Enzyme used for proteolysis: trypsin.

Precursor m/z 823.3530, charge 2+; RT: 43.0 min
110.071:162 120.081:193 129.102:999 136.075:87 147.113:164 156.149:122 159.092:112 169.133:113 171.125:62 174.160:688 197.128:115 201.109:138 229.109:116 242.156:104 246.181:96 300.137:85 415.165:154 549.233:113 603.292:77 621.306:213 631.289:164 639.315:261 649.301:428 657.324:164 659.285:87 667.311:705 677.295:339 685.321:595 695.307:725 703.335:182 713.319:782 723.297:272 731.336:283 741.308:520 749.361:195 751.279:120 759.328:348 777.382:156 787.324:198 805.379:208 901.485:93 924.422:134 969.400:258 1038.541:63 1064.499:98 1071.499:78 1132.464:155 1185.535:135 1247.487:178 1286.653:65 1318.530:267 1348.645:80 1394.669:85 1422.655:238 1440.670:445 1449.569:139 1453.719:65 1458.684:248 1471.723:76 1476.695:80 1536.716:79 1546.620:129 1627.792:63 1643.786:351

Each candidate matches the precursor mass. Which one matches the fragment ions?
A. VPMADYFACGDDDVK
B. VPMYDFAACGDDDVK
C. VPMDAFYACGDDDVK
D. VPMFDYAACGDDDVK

The answer is A. b and y ions that find a matching peak: 10 for A, 7 for B, 8 for C and 7 for D.

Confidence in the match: probable
Marked peaks: 129.102 (y1-H2O); 649.301 (a6); 677.295 (b6); 1318.530 (y12); 969.400 (y9); 120.081 (immonium F); 1247.487 (y11); 147.113 (y1); 1132.464 (y10); 1449.569 (y13); 1546.620 (y14); 197.128 (b2); 169.133 (a2); 246.181 (y2); 659.285 (b6-H2O); 136.075 (immonium Y)